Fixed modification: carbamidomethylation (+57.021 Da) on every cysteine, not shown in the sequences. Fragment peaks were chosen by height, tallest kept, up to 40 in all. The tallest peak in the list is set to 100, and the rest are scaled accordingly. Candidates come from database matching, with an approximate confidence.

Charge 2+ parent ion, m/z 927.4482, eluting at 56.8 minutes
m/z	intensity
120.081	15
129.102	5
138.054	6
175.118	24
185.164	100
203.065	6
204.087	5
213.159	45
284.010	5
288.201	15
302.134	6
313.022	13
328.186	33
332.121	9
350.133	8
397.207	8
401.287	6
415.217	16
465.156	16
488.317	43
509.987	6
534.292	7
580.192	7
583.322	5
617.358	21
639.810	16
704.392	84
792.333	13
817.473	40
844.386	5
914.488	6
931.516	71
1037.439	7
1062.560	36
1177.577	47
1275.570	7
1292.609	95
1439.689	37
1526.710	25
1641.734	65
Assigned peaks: 175.118 (y1), 288.201 (y2), 401.287 (y3), 488.317 (y4), 617.358 (y5), 704.392 (y6), 817.473 (y7), 931.516 (y8), 1062.560 (y9), 1177.577 (y10), 1292.609 (y11), 1439.689 (y12), 1526.710 (y13), 1641.734 (y14), 213.159 (b2), 328.186 (b3), 415.217 (b4), 792.333 (b7), 914.488 (y8-17), 397.207 (b4-18), 185.164 (a2), 203.065 (internal-DS), 302.134 (internal-VDS), 332.121 (internal-DSF-18), 350.133 (internal-DSF), 120.081 (immonium F)
Likeliest peptide: IVDSFDDMNLSESLLR (0.99)
Backbone bonds with an ion: 14 of 15
Protein: Eukaryotic initiation factor 4A-I (EIF4A1, P60842)
Protein positions: 30-45
Protein's organism: Homo sapiens
Order taken from the database: I1-V2

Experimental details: Taxon: Homo sapiens. The fragments were produced by HCD.